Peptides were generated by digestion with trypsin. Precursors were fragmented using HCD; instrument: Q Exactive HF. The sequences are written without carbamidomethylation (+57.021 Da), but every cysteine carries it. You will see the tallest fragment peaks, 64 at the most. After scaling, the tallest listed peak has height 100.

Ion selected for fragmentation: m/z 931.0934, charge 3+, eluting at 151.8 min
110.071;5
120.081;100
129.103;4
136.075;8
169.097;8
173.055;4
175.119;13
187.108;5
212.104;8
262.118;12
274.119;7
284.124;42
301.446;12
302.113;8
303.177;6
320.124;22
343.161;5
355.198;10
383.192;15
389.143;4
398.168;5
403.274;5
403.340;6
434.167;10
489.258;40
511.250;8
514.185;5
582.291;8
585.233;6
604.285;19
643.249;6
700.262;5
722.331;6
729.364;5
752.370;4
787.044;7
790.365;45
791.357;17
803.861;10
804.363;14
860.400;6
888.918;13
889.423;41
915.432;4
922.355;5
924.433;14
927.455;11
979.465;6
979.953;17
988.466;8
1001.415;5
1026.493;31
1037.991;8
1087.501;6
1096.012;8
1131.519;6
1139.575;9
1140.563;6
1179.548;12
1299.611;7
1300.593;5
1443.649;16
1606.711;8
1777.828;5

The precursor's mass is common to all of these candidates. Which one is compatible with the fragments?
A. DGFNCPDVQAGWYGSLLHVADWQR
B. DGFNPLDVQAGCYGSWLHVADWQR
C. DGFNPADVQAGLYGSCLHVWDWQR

Chosen: C (DGFNPADVQAGLYGSCLHVWDWQR). Ion types: b and y; matched: 8 for A, 8 for B and 22 for C.

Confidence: 0.99
Marked peaks:
y1 175.119
y2 303.177
y3 489.258
y4 604.285
y5 790.365
y6 889.423
y7 1026.493
y8 1139.575
y9 1299.611
y11 1443.649
y11²⁺ 722.331
y12 1606.711
y12²⁺ 803.861
y13²⁺ 860.400
y14²⁺ 888.918
y15²⁺ 924.433
y16²⁺ 988.466
y17²⁺ 1037.991
y20²⁺ 1179.548
b2 173.055
b3 320.124
b4 434.167
y15-H2O²⁺ 915.432
y16-H2O²⁺ 979.465
y16-NH3²⁺ 979.953
b3-H2O 302.113
b5-NH3 514.185
b6-NH3 585.233
b7-NH3 700.262
b23-NH3²⁺ 1300.593
internal PA 169.097
internal NP 212.104
internal FN 262.118
internal CL 274.119
internal PAD 284.124
internal DVQ 343.161
internal PADV 383.192
internal NPAD 398.168
internal PADVQ 511.250
internal PADVQA 582.291
immonium H 110.071
immonium F 120.081
immonium Y 136.075
y12²⁺ 13C 804.363